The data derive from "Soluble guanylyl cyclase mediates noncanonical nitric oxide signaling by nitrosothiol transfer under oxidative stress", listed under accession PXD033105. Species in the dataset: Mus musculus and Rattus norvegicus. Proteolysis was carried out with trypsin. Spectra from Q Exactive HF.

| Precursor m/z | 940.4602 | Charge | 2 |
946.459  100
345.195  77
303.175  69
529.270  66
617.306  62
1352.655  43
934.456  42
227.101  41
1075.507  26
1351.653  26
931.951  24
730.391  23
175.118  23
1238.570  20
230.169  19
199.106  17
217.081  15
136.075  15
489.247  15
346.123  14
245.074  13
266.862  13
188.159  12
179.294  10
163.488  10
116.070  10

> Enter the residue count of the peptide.
It contains 14 residues.

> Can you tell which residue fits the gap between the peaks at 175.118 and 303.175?
It works out to 128.057, which fits glutamine (Q) (residue mass 128.059).

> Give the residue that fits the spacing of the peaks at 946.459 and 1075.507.
The spacing comes out at 129.048. That corresponds to glutamate (E), residue mass 129.043.

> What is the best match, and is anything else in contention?
(tmt)-DSGQLTDEYLPEQR (almost certain, 99%)

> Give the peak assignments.
immonium Y = 136.075, y1 = 175.118, int(PE-CO) = 199.106, int(TD) = 217.081, int(PE) = 227.101, intact tag = 230.169, int(DE) = 245.074, y2 = 303.175, b1 = 345.195, int(TDE) = 346.123, b3 = 489.247, y4 = 529.270, b4 = 617.306, b5 = 730.391, precursor-NH3++ = 931.951, y7 = 934.456, b7 = 946.459, b8 = 1075.507, b9 = 1238.570, b10 = 1351.653